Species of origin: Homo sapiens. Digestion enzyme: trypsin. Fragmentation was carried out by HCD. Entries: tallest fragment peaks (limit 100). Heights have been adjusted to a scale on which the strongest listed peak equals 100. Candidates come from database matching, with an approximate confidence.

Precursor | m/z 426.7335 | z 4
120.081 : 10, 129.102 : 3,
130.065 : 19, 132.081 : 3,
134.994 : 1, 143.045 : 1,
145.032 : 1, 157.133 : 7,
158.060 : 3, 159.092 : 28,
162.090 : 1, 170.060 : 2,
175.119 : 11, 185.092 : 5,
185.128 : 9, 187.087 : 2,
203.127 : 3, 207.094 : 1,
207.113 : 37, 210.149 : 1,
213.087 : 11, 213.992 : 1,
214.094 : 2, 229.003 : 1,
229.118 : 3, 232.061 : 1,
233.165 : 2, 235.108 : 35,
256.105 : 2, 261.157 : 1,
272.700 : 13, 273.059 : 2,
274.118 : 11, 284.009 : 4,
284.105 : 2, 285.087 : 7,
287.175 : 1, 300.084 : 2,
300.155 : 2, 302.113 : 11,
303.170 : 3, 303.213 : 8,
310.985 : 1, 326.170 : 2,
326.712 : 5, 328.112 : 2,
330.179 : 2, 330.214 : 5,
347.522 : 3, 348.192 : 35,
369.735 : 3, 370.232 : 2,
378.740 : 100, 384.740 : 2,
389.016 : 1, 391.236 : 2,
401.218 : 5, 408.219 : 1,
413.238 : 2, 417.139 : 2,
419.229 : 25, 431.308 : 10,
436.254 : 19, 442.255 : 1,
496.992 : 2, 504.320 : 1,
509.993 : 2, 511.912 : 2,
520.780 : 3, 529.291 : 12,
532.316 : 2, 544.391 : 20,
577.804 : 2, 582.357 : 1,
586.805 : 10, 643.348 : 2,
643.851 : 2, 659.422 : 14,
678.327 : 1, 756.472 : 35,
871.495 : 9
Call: SFLALDWDPDLKKR
Assignment confidence: 0.99
Mods: none
Elemental formula: C79H122N20O22
Error: +0.4 ppm
Share of listed intensity explained: 85%
Cleavages seen: 12 of 13
Species: Homo sapiens
Order not fixed by the main ion series: S1-F2
Annotation: {"175.119": "y1+", "303.213": "y2+", "431.308": "y3+", "544.391": "y4+", "272.700": "y4++", "659.422": "y5+", "330.214": "y5++", "756.472": "y6+", "378.740": "y6++", "871.495": "y7+", "436.254": "y7++", "529.291": "y8++", "586.805": "y9++", "643.348": "y10++", "235.108": "b2+", "348.192": "b3+", "419.229": "b4+", "532.316": "b5+", "369.735": "y6-H2O++", "520.780": "y8-NH3++", "577.804": "y9-H2O++", "330.179": "b3-H2O+", "401.218": "b4-H2O+", "207.113": "a2+", "391.236": "a4+", "504.320": "a5+", "157.133": "internal LA-CO", "185.092": "internal DP-CO", "185.128": "internal LA", "213.087": "internal DP", "229.118": "internal LD", "233.165": "internal FL-CO", "261.157": "internal FL", "274.118": "internal DW-CO", "300.155": "internal ALD", "302.113": "internal DW", "326.170": "internal PDL", "328.112": "internal DPD", "413.238": "internal LALD", "417.139": "internal DWD", "582.357": "internal PDLKK", "120.081": "immonium F", "159.092": "immonium W", "643.851": "y10++ iso1"}